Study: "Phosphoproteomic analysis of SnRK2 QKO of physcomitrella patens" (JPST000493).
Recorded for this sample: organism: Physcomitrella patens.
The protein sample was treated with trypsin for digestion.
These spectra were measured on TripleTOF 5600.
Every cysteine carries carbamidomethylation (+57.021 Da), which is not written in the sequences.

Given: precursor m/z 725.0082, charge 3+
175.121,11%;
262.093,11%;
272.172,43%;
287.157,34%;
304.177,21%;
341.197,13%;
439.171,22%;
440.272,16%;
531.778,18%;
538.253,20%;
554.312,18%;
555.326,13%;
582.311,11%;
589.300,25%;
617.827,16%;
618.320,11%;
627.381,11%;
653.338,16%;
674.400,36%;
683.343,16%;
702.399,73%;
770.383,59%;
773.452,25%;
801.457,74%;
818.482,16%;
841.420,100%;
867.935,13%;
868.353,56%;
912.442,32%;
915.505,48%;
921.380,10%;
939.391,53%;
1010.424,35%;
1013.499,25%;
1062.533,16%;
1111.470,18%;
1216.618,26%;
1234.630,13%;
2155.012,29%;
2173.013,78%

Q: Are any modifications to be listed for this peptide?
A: Yes. Modification list: oxidation on M9 and phosphorylation on S17.

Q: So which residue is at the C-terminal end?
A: Residue: arginine (R).

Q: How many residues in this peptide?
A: A total of 19 residues.

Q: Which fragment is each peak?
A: 175.121 is y1, 272.172 is y2, 439.171 is y3, 868.353 is y7, 939.391 is y8, 1010.424 is y9, 1111.470 is y10, 304.177 is b2, 589.300 is b5, 702.399 is b6, 801.457 is b7, 915.505 is b8, 1062.533 is b9, 531.778 is b9 2+, 1234.630 is b11, 617.827 is b11 2+, 653.338 is b12 2+, 867.935 is b16 2+, 341.197 is y3-H3PO4, 554.312 is y5-H3PO4, 683.343 is y6-H3PO4, 770.383 is y7-H3PO4, 841.420 is y8-H3PO4, 921.380 is y8-H2O, 912.442 is y9-H3PO4, 1013.499 is y10-H3PO4, 1216.618 is b11-H2O, 674.400 is a6, 2173.013 is p

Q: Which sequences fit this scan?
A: FRPSTIVNM[Oxidation]TAASENVS[Phospho]PR (confident)